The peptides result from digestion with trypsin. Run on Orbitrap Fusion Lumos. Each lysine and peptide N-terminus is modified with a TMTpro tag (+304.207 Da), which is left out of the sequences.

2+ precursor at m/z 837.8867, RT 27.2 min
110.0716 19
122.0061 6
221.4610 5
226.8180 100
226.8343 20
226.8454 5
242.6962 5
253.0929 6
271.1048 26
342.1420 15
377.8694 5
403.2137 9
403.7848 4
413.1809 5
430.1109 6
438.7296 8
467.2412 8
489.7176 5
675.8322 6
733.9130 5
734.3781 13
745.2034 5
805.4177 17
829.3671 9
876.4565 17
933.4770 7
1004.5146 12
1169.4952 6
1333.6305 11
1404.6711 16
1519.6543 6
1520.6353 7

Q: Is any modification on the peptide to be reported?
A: No, none to report.

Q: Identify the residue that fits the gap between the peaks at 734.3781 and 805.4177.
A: Observed 71.0396, residue mass 71.0371, matched to alanine (A).

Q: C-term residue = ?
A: Aspartate (D)

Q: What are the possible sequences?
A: {"GGSNNAAGAEEAAHD": "almost certain, 99%"}

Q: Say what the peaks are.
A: 271.1048: y2 | 342.1420: y3 | 413.1809: y4 | 1169.4952: y12 | 734.3781: b5 | 805.4177: b6 | 876.4565: b7 | 933.4770: b8 | 1004.5146: b9 | 1333.6305: b12 | 1404.6711: b13 | 253.0929: y2-H2O | 829.3671: p-NH3(2+) | 110.0716: immonium H

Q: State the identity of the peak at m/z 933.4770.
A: m/z 933.4770 corresponds to b8, i.e. the first 8 residues (GGSNNAAG), charge 1+.

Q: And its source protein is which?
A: Highly similar to B. subtilis Jag protein (jag, Q6MGL4), residues 172 to 186.

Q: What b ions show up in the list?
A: b5, b6, b7, b8, b9, b12 and b13.

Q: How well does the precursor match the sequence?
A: The m/z should be 837.8856 in theory, so the error is +1.3 ppm.